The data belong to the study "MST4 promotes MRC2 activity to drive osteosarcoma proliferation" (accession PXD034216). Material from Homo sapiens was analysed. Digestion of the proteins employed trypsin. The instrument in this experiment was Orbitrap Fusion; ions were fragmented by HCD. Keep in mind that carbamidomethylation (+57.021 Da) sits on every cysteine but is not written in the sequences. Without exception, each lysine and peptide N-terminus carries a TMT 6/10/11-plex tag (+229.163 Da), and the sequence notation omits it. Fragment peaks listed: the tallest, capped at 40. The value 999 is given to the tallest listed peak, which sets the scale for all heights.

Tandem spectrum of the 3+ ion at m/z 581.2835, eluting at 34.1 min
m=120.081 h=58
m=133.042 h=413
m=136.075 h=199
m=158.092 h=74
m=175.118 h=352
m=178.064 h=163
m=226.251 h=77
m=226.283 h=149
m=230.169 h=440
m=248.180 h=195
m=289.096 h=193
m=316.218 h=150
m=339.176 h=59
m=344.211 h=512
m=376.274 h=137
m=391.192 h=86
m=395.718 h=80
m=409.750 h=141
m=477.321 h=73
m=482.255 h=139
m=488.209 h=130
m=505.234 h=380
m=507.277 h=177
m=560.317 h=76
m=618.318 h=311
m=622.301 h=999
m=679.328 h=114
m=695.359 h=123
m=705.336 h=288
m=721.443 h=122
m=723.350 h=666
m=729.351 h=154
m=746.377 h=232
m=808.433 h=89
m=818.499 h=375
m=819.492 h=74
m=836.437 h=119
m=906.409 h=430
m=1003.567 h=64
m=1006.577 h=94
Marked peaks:
133.04	immonium C(cam)
136.08	immonium Y
158.09	y1-NH3
175.12	y1
230.17	cleaved tag
289.10	int CQ
316.22	a1
344.21	b1
391.19	y3
488.21	y4-NH3
505.23	y4
507.28	b2
618.32	y5
622.30	b3
695.36	a4
705.34	b4-H2O
723.35	b4
729.35	y6-NH3
746.38	y6
808.43	a5
836.44	b5
906.41	y7
Rank 1: NYDTICQINSER (99%)
Modified residues: only the fixed ones; Calculated mass: 1740.8304 Da; Precursor mass error: -1.0 ppm; Intensity explained: 75%; Backbone bonds with an ion: 10 of 11; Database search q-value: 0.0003; Source protein: Dystonin (DST, Q03001); Protein positions: 5917-5928; Species: Homo sapiens; Observed mass: 1740.829 Da; Order taken from the database: S10-E11